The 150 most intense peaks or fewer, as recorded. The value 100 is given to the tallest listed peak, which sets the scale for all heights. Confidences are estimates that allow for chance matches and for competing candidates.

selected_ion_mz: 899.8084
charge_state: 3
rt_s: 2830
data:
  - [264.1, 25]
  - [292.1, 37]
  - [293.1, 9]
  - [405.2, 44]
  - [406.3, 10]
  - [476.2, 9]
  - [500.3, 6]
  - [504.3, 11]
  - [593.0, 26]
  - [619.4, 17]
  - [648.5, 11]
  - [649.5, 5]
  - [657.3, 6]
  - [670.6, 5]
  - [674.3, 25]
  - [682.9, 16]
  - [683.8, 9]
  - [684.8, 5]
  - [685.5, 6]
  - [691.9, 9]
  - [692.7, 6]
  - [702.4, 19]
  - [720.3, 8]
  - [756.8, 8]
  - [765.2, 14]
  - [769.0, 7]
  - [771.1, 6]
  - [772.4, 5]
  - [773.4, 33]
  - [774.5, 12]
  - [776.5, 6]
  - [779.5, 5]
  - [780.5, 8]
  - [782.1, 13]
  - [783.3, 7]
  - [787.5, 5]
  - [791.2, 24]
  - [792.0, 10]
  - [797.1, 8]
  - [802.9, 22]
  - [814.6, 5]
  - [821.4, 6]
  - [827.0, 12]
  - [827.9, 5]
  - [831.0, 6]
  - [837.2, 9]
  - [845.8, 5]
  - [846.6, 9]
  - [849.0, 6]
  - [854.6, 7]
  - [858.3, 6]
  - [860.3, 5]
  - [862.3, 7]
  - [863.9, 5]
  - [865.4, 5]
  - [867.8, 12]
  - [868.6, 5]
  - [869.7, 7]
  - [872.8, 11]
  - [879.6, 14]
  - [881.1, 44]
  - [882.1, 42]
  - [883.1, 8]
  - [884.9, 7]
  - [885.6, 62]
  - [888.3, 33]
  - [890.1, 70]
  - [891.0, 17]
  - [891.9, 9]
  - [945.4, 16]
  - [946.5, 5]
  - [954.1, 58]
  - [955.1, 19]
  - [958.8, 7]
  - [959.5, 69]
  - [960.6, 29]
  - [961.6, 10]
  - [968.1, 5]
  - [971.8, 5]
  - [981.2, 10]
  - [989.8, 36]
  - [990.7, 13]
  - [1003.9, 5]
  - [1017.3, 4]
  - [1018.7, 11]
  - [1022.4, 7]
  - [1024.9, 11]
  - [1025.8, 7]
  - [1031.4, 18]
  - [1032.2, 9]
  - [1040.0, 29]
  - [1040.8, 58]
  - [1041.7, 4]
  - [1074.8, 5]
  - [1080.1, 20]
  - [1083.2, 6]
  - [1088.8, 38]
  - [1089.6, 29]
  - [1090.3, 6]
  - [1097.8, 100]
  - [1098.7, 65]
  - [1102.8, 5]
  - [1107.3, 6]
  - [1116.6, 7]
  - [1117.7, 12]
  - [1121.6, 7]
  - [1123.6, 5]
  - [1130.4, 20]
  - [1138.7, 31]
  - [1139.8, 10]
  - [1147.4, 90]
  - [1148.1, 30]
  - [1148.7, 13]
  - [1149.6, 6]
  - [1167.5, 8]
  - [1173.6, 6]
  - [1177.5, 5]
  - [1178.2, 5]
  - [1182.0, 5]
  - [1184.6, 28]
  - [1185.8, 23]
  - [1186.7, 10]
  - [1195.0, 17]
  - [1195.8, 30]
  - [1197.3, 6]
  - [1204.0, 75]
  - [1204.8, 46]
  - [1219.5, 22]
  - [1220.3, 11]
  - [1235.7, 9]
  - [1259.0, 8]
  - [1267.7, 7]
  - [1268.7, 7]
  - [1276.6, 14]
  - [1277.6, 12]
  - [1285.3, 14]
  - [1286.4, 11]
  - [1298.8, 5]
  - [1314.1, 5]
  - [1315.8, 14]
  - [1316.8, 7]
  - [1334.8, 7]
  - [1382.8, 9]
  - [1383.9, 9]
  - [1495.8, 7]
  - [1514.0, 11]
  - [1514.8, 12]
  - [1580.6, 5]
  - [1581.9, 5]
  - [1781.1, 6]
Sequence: [Carbamidomethyl]-AYLVDTAKPTPTPTPKPSTPTTNNK - 70%
Observed mass: 2696.403 Da
Identified fragments: 264.1 -> a2; 292.1 -> b2; 405.2 -> b3; 406.3 -> b3 M+1; 476.2 -> y4; 504.3 -> b4; 593.0 -> y11^2+; 619.4 -> b5; 657.3 -> y6-NH3; 674.3 -> y6; 691.9 -> y13^2+; 702.4 -> b6-H2O; 720.3 -> b6; 765.2 -> y22^3+; 773.4 -> b7-H2O; 774.5 -> b7-H2O M+1; 782.1 -> y15-H2O^2+; 791.2 -> y15^2+ or b7; 802.9 -> y23^3+; 881.1 -> y17-H2O^2+; 890.1 -> y17^2+; 954.1 -> y18^2+; 959.5 -> y9; 960.6 -> y9 M+1; 989.8 -> y19^2+; 1040.0 -> y20^2+; 1097.8 -> y21^2+; 1117.7 -> b10; 1147.4 -> y22^2+; 1184.6 -> y11; 1185.8 -> y11 M+1; 1204.0 -> y23^2+; 1219.5 -> b23^2+; 1285.3 -> y24^2+; 1315.8 -> b12; 1316.8 -> b12 M+1; 1382.8 -> y13; 1383.9 -> y13 M+1; 1495.8 -> b14-H2O

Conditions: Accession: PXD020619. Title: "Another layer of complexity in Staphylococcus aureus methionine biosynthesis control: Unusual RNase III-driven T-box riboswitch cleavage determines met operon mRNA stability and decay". The sample derives from Staphylococcus aureus subsp. aureus str. Newman. Recorded for this sample: strain: Newman; material: cells; medium: chemically defined medium without methionine; treatment: methionine addition after methionine deprivation; dose: 10 mM methionine; time: 240 min after methionine addition; method: Orbitrap Elite, label-free. Protease used: trypsin. Method used for fragmentation: CID. The fragment scans are low resolution (about ±0.5 m/z).